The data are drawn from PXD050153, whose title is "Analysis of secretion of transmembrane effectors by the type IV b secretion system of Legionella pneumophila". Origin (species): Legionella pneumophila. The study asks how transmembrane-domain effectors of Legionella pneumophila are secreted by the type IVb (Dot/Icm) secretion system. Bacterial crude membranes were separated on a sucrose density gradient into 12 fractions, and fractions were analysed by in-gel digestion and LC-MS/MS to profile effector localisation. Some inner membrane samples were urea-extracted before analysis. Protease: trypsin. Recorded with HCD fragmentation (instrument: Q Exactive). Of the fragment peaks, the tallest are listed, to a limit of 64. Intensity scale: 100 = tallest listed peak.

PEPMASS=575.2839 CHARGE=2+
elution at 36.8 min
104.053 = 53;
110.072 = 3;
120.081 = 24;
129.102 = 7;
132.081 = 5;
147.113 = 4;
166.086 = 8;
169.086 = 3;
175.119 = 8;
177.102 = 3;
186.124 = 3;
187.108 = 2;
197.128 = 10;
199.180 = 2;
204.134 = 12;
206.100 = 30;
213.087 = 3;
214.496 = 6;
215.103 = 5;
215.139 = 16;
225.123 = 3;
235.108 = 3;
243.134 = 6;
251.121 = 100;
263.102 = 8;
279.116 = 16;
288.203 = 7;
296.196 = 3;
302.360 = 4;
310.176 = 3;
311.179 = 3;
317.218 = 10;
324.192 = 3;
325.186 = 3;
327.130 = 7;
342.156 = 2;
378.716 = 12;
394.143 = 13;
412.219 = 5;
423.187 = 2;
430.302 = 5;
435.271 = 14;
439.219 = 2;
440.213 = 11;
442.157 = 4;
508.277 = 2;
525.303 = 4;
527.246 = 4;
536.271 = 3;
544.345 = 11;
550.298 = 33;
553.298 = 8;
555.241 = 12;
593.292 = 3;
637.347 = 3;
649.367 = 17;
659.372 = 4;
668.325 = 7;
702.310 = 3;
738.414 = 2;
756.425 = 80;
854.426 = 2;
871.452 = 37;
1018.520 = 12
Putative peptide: MFDPDNLLGK 99%
PTMs: none
Theoretical neutral mass: 1148.5536 Da
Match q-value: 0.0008
Precursor neutral mass: 1148.553 Da
Peaks accounted for:
m/z 104.05: imm. M
m/z 120.08: imm. F
m/z 129.10: y1-18
m/z 147.11: y1
m/z 186.12: y2-18
m/z 187.11: y2-17
m/z 204.13: y2
m/z 213.09: int DP
m/z 235.11: int FD-28
m/z 251.12: a2
m/z 263.10: int FD
m/z 279.12: b2
m/z 317.22: y3
m/z 327.13: int PDN
m/z 378.72: y7^2
m/z 394.14: b3
m/z 430.30: y4
m/z 440.21: int PDNL
m/z 442.16: int DPDN
m/z 544.35: y5
m/z 553.30: int PDNLL
m/z 659.37: y6
m/z 738.41: y7-18
m/z 756.43: y7
m/z 854.43: y8-17
m/z 871.45: y8
m/z 1018.52: y9